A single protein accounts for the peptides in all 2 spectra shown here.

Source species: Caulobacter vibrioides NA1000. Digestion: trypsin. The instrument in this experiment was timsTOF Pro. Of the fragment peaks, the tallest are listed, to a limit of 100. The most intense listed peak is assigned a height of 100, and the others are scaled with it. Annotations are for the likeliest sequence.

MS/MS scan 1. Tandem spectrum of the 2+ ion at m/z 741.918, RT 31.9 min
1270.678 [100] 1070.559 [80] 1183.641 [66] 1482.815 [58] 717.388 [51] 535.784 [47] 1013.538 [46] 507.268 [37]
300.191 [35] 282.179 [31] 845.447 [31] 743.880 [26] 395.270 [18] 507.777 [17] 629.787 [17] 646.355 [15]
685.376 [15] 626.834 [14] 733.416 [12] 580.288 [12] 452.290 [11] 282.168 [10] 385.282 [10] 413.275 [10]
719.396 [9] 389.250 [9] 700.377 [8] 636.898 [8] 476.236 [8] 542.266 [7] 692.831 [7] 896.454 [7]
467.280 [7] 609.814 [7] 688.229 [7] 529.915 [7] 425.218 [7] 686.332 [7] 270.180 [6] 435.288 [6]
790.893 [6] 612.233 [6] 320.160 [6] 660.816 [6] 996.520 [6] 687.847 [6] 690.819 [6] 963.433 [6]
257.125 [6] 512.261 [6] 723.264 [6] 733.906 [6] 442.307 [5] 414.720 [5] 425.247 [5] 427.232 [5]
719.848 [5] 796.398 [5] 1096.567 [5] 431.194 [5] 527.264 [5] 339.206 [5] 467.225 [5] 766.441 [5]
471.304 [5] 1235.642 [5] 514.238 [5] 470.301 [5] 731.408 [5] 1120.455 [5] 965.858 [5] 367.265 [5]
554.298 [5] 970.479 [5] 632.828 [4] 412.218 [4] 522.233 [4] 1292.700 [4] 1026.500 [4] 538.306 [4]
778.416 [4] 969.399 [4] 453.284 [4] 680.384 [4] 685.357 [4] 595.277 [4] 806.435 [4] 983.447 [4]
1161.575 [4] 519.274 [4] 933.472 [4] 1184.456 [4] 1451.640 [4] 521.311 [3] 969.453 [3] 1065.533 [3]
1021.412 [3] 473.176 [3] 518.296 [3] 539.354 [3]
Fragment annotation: {"1270.678": "y12", "1070.559": "y10", "1183.641": "y11", "717.388": "y6", "535.784": "y10++", "1013.538": "y9", "507.268": "y9++", "300.191": "b3", "282.179": "b3-H2O", "845.447": "y7", "395.270": "b4-H2O", "646.355": "y5", "685.376": "y13++", "626.834": "y12-H2O++", "452.290": "b5-H2O", "385.282": "a4", "413.275": "b4", "389.250": "y3", "996.520": "y9-NH3", "527.264": "y10-NH3++", "766.441": "b8", "470.301": "b5", "518.296": "y4"}
Candidate sequences:
* IVSIGPAQAQETIR | 99%

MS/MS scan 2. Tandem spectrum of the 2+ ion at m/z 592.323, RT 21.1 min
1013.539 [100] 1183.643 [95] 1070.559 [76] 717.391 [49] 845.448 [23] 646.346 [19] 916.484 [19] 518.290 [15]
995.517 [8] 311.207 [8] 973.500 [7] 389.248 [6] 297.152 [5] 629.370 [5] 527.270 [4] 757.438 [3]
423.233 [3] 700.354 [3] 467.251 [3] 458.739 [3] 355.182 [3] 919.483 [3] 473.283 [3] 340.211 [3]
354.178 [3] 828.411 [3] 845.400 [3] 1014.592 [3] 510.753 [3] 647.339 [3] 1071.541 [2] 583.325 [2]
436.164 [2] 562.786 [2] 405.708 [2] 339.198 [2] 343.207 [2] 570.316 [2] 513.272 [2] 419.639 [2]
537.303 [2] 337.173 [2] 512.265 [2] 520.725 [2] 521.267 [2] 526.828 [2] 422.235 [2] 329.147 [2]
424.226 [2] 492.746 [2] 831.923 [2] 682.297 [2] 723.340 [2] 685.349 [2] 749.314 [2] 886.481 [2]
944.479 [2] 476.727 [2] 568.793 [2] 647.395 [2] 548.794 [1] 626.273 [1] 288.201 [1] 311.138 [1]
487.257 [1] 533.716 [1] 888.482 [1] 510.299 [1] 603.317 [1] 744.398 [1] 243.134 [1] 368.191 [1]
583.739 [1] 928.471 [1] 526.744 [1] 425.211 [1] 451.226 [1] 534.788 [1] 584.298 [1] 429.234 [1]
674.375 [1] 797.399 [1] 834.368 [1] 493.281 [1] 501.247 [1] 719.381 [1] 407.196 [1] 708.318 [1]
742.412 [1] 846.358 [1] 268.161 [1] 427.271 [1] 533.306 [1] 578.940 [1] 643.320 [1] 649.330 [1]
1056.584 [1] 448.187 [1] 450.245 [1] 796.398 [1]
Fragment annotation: {"1013.539": "y9", "1183.643": "precursor", "1070.559": "y10", "717.391": "y6", "845.448": "y7", "646.346": "y5", "916.484": "y8", "518.290": "y4", "995.517": "y9-H2O", "311.207": "a4", "389.248": "y3", "297.152": "int. PAQ", "527.270": "y10-NH3++", "423.233": "y7++", "700.354": "y6-NH3", "467.251": "b5", "458.739": "y8++", "354.178": "int. GPAQ", "828.411": "y7-NH3", "583.325": "precursor-H2O++", "339.198": "b4", "521.267": "b6-NH3", "288.201": "y2", "368.191": "int. PAQA", "268.161": "b3", "649.330": "b7-NH3"}
Candidate sequences:
* IGPAQAQETIR | 99%

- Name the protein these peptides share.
  Electron transfer flavoprotein subunit beta (CCNA_00764, A0A0H3C4K0).

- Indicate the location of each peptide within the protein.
  IVSIGPAQAQETIR (60-73), IGPAQAQETIR (63-73).

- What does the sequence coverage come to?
  The protein has 248 residues and they cover 14 of them (6%).